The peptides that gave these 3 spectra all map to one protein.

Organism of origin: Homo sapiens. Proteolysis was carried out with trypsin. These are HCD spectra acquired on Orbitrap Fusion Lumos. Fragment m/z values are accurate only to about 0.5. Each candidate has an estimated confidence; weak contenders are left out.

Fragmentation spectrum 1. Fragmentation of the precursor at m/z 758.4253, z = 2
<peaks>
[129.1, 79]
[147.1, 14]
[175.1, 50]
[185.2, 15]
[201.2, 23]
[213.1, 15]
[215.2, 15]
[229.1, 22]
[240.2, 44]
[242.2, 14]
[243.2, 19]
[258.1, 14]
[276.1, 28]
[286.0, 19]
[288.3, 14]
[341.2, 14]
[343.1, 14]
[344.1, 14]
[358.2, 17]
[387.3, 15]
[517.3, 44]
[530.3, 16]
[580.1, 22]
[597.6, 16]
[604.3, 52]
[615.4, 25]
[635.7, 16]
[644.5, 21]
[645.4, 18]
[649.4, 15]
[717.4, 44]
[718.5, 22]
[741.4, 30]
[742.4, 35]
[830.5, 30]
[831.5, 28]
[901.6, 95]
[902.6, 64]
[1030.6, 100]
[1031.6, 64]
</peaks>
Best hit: LDEKEALISQLTR, probability 0.99
What each peak is:
<peaks>
[129.1, 79] "none"
[147.1, 14] "none"
[175.1, 50] "y1"
[185.2, 15] "none"
[201.2, 23] "a2"
[213.1, 15] "none"
[215.2, 15] "none"
[229.1, 22] "b2"
[240.2, 44] "none"
[242.2, 14] "none"
[243.2, 19] "none"
[258.1, 14] "y2-H2O"
[276.1, 28] "y2"
[286.0, 19] "none"
[288.3, 14] "none"
[341.2, 14] "b3-NH3"
[343.1, 14] "none"
[344.1, 14] "none"
[358.2, 17] "b3"
[387.3, 15] "none"
[517.3, 44] "y4"
[530.3, 16] "none"
[580.1, 22] "y10 2+"
[597.6, 16] "none"
[604.3, 52] "y5"
[615.4, 25] "b5"
[635.7, 16] "none"
[644.5, 21] "y11 2+"
[645.4, 18] "none"
[649.4, 15] "none"
[717.4, 44] "y6"
[718.5, 22] "y6 13C"
[741.4, 30] "none"
[742.4, 35] "none"
[830.5, 30] "y7"
[831.5, 28] "none"
[901.6, 95] "y8"
[902.6, 64] "y8 13C"
[1030.6, 100] "y9"
[1031.6, 64] "y9 13C"
</peaks>

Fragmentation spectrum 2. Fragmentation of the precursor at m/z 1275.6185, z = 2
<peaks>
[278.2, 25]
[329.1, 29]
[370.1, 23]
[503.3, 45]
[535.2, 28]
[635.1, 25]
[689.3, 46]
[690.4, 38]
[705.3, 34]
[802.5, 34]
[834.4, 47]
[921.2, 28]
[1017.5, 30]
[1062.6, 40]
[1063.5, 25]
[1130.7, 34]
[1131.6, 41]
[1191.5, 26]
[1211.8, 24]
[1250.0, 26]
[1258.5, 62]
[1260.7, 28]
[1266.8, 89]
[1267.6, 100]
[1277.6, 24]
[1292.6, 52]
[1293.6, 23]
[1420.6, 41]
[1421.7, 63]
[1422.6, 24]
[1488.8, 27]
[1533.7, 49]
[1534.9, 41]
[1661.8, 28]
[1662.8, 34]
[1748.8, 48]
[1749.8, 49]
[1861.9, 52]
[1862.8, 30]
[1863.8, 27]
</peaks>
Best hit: KKMDADLSQLQTEVEEAVQECR, probability 0.99
What each peak is:
<peaks>
[278.2, 25] "y2"
[329.1, 29] "none"
[370.1, 23] "b3-H2O"
[503.3, 45] "b4"
[535.2, 28] "y4"
[635.1, 25] "none"
[689.3, 46] "b6"
[690.4, 38] "none"
[705.3, 34] "y6"
[802.5, 34] "b7"
[834.4, 47] "y7"
[921.2, 28] "none"
[1017.5, 30] "b9"
[1062.6, 40] "y9"
[1063.5, 25] "y9 13C"
[1130.7, 34] "b10"
[1131.6, 41] "none"
[1191.5, 26] "y10"
[1211.8, 24] "y21 2+"
[1250.0, 26] "none"
[1258.5, 62] "b11"
[1260.7, 28] "none"
[1266.8, 89] "precursor-H2O 2+"
[1267.6, 100] "none"
[1277.6, 24] "none"
[1292.6, 52] "y11"
[1293.6, 23] "y11 13C"
[1420.6, 41] "y12"
[1421.7, 63] "none"
[1422.6, 24] "none"
[1488.8, 27] "b13"
[1533.7, 49] "y13"
[1534.9, 41] "y13 13C"
[1661.8, 28] "y14"
[1662.8, 34] "y14 13C"
[1748.8, 48] "y15"
[1749.8, 49] "y15 13C"
[1861.9, 52] "y16"
[1862.8, 30] "y16 13C"
[1863.8, 27] "none"
</peaks>

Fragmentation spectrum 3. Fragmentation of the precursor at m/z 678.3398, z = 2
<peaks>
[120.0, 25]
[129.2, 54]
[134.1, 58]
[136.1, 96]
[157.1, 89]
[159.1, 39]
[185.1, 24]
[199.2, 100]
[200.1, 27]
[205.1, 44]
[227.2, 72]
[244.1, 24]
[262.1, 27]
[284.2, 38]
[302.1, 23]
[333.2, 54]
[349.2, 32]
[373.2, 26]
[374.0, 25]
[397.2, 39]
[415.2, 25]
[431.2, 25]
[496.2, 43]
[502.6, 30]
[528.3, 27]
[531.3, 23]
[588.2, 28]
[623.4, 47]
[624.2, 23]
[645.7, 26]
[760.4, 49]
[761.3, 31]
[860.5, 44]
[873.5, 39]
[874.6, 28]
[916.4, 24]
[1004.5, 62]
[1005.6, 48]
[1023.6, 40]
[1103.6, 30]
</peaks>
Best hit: LLSTLFANYAGAD, probability 0.90
What each peak is:
<peaks>
[120.0, 25] "imm F"
[129.2, 54] "none"
[134.1, 58] "y1"
[136.1, 96] "imm Y"
[157.1, 89] "none"
[159.1, 39] "none"
[185.1, 24] "none"
[199.2, 100] "a2"
[200.1, 27] "none"
[205.1, 44] "y2"
[227.2, 72] "b2"
[244.1, 24] "y3-H2O"
[262.1, 27] "y3"
[284.2, 38] "none"
[302.1, 23] "none"
[333.2, 54] "y4"
[349.2, 32] "none"
[373.2, 26] "none"
[374.0, 25] "none"
[397.2, 39] "b4-H2O"
[415.2, 25] "b4"
[431.2, 25] "none"
[496.2, 43] "y5"
[502.6, 30] "none"
[528.3, 27] "b5"
[531.3, 23] "none"
[588.2, 28] "none"
[623.4, 47] "none"
[624.2, 23] "none"
[645.7, 26] "none"
[760.4, 49] "none"
[761.3, 31] "none"
[860.5, 44] "b8"
[873.5, 39] "none"
[874.6, 28] "none"
[916.4, 24] "none"
[1004.5, 62] "none"
[1005.6, 48] "none"
[1023.6, 40] "b9"
[1103.6, 30] "none"
</peaks>

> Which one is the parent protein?
Myosin-7 (MYH7, P12883).